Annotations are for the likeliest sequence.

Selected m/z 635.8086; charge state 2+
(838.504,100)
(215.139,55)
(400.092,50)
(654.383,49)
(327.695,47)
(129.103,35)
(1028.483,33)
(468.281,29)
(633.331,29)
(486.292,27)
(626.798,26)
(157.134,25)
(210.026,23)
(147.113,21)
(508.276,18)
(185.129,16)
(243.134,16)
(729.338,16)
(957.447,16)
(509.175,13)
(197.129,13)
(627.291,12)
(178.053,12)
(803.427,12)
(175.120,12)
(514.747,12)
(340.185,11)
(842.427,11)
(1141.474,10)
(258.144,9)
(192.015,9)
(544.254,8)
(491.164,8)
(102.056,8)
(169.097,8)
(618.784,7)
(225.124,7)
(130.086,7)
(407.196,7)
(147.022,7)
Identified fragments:
102.06 a1+
129.10 y1-H2O+
130.09 y1-NH3+
147.11 y1+
215.14 a2+
225.12 b2-H2O+
243.13 b2+
258.14 y2-H2O+
407.20 y3+
514.75 y9++
544.25 y4+
626.80 precursor-H2O++
627.29 precursor-NH3++
729.34 y6+
842.43 y7+
957.45 y8+
1028.48 y9+
Potential peptides:
* EIADLNAHMEK (confidence 99%)
Theoretical neutral mass: 1269.6023 Da | Backbone bonds with an ion: 7 of 10 | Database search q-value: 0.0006 | Source protein: Myo-2 (WBGene00116910, A0A2A6D0B2) | Organism: Pristionchus pacificus | Observed mass: 1269.603 Da

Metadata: Species in the dataset: Caenorhabditis briggsae and Pristionchus pacificus. Peptides were produced with trypsin as the protease. Fragmentation: HCD; instrument: Q Exactive Plus.